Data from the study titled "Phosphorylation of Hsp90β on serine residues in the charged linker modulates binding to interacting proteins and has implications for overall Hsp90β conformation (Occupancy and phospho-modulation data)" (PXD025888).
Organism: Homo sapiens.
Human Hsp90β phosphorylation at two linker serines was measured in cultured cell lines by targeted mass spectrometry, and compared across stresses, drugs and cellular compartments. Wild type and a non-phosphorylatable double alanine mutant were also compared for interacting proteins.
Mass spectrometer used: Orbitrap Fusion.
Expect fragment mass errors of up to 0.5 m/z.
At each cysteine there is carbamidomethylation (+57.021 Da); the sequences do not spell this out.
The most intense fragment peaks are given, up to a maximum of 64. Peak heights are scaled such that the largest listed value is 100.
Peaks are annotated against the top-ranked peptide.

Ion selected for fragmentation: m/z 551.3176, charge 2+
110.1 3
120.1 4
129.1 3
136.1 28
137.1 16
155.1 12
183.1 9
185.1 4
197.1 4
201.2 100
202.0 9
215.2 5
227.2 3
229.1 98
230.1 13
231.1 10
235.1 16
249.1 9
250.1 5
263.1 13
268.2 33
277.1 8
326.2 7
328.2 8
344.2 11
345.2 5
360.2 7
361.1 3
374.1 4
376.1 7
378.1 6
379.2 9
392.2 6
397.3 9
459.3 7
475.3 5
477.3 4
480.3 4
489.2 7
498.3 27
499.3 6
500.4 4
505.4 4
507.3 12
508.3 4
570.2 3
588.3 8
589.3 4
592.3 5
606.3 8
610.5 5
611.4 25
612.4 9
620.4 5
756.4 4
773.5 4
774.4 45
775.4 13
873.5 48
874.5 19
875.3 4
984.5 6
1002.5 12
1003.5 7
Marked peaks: a2 at 201.2, b2 at 229.1, y7 at 873.5, y6 at 774.4, y2 at 268.2, Imm-Y at 136.1, y4 at 498.3, y5 at 611.4, y7+i at 874.5, y6+i at 775.4, y8 at 1002.5, y1 at 155.1, y5+i at 612.4, y3 at 397.3, y3-H2O at 379.2, b3 at 328.2, y8+i at 1003.5, y4+i at 499.3, y8-H2O at 984.5, y6-H2O at 756.4, y4-H2O at 480.3
Possible peptides:
- VEVYLTELK(+8) - 0.99
Precursor mass error: -0.2 ppm
Explained intensity: 65%
Source protein: Ubiquitin carboxyl-terminal hydrolase 15 (USP15, Q9Y4E8)
Neutral mass: 1100.621 Da
Stretches of unproven order: none